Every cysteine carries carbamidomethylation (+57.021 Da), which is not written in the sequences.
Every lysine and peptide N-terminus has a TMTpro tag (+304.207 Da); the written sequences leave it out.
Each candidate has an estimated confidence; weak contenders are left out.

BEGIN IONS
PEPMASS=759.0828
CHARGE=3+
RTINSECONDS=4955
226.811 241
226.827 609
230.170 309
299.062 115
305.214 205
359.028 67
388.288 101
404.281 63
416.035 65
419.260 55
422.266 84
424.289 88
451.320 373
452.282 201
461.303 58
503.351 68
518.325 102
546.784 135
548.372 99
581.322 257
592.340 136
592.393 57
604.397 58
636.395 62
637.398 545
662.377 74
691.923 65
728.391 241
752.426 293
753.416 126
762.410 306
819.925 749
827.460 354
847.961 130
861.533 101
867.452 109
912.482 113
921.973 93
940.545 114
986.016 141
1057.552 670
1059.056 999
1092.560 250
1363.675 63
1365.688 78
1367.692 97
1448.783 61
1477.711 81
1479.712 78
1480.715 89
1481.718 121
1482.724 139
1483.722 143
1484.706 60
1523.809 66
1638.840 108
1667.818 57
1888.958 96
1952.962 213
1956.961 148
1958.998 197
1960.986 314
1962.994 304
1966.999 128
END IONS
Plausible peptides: {"FEFVLSRPQDDWK": "99%"}
Mods: only the fixed ones
Precursor error: -1.2 ppm
Intensity explained: 41%
Bond coverage: 10 of 12
Protein: Phenol 2-monooxygenase (Bd2437, Q6MKF7)
Organism: Bdellovibrio bacteriovorus
Measured neutral mass: 2274.227 Da
Order taken from the database: S6-R7, P8-Q9
Assignments:
y1 451.320
y2 637.398
y3 752.426
y4 867.452
y6 1092.560
y6²⁺ 546.784
y9 1448.783
y11²⁺ 847.961
y12²⁺ 912.482
b1 452.282
b2 581.322
b3 728.391
b4 827.460
b5 940.545
b7²⁺ 592.340
b10 1523.809
b10²⁺ 762.410
b11 1638.840
b11²⁺ 819.925
a1 424.289
cleaved tag 305.214

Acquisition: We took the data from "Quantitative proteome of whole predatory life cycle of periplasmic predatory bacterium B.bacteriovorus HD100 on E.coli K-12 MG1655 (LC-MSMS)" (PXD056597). This sample is of Bdellovibrio bacteriovorus HD100 origin. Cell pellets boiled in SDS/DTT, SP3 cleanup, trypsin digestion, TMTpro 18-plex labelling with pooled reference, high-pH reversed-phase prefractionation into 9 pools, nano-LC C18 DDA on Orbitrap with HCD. The sample: strain: HD100 and K-12 MG1655; material: cell pellet; genotype: wild type; medium: Ca/HEPES buffer. Peptides were produced with trypsin as the protease. Source instrument: Orbitrap Fusion Lumos.